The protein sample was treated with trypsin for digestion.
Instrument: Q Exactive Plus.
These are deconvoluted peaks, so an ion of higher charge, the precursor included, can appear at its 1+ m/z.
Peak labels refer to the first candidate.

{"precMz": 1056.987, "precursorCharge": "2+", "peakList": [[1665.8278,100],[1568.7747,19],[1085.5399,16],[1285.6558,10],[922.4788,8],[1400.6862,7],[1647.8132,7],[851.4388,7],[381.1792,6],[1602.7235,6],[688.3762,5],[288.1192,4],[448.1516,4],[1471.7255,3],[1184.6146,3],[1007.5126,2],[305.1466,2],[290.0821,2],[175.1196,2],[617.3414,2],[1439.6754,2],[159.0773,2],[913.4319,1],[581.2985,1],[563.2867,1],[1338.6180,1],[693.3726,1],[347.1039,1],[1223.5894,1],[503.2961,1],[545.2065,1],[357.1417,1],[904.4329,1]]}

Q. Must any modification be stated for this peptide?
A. Yes, the peptide has carbamidomethylation on C4.

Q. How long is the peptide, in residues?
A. 19 amino acid residues.

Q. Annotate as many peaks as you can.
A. y(1) = 175.1196 | y(4) = 503.2961 | y(5) = 617.3414 | y(6) = 688.3762 | y(7) = 851.4388 | y(8) = 922.4788 | y(9) = 1085.5399 | y(10) = 1184.6146 | y(11) = 1285.6558 | y(12) = 1400.6862 | y(13) = 1471.7255 | y(14) = 1568.7747 | y(15) = 1665.8278 | y(16)++ = 913.4319 | b(2) = 159.0773 | b(3) = 288.1192 | b(4) = 448.1516 | b(5) = 545.2065 | y(15)-H2O = 1647.8132 | y(16)-H2O++ = 904.4329 | int EC[Carbamidomethyl] = 290.0821 | int GEC[Carbamidomethyl] = 347.1039 | int PPAD = 381.1792 | int PPADTV = 581.2985

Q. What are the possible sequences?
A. {"TGEC[Carbamidomethyl]PPADTVYAYANSLQR": "secure"}

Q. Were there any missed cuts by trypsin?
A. It has none.

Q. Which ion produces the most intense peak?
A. The peak at m/z 1665.8278 comes from y(15), that is, the last 15 residues (PPADTVYAYANSLQR), charge 1+.

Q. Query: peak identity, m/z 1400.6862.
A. The identity of the m/z 1400.6862 peak is y(12): the last 12 residues (DTVYAYANSLQR), charge 1+.